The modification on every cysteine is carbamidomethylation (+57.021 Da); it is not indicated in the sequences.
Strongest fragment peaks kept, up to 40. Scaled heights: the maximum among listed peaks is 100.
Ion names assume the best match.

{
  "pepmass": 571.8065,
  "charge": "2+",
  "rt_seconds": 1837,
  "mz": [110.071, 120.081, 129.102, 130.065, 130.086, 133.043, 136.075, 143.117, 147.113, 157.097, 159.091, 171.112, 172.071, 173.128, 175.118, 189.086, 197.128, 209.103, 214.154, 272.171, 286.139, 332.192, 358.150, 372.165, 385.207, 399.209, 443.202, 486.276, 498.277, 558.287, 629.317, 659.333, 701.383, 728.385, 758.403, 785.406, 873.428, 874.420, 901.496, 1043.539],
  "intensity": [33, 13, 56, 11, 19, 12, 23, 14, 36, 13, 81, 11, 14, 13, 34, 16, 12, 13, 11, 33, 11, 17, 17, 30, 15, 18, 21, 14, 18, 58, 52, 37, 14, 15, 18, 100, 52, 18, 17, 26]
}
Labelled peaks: y1 +K = 147.113; y3 +GQ = 332.192; y5 +PE = 558.287; y6 +T = 659.333; y7 +V = 758.403; y8 +D = 873.428; y10 +GI = 1043.539; b2 +VG = 157.097; b4 +ID = 385.207; y1-NH3 = 130.086; a2 = 129.102; internal GID = 286.139
Proposed peptide: VGIDVTPEGQK
ID confidence: 0.99
Could also be: none
Modifications: none; Theoretical neutral mass: 1141.5979 Da; Matched intensity: 35%; Backbone bonds with an ion: 8 of 10; Source protein: Protein LSM12 homolog A-like (LOC116288592, A0A6P8HFA5); Position in protein: 112-122; Measured neutral mass: 1141.598 Da
Probable second peptide in the scan: NGWGVMVSHR (2+), giving b2 = 172.071; y1 = 175.118; b3 = 358.150; y3 = 399.209; y4 = 498.277; y5 = 629.317; y6 = 728.385; y7 = 785.406

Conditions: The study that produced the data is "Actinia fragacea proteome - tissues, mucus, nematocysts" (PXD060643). Taxonomy: Actinia fragacea. Proteins were subjected to digestion with trypsin. These spectra were measured on Q Exactive HF.